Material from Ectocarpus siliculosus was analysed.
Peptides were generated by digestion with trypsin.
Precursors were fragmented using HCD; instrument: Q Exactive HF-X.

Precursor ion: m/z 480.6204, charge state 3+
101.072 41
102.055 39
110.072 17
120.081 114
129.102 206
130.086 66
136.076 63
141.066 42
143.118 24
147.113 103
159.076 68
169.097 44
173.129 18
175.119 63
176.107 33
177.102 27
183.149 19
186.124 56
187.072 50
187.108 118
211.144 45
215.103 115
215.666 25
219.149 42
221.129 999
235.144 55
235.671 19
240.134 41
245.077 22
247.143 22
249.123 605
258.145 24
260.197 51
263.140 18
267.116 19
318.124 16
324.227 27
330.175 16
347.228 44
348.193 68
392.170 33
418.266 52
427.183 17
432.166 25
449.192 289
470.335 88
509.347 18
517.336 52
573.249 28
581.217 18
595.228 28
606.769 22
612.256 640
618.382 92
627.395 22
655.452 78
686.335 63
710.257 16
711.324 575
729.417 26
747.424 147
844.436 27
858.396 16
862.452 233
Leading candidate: GEEKELVGKPLLK
How sure: 90%
Modifications: none | Bond coverage: 7 of 12 | Taxon: Ectocarpus siliculosus | Order not fixed by the main ion series: G1-E2, E3-E5, G8-K9, P10-L11
Interpreted peaks:
147.113 → y1+
260.197 → y2+
470.335 → y4+
235.671 → y4++
655.452 → y6+
627.395 → y11++
187.072 → b2+
573.249 → b5+
686.335 → b6+
129.102 → y1-H2O+
130.086 → y1-NH3+
427.183 → b4-NH3+
159.076 → a2+
102.055 → immonium E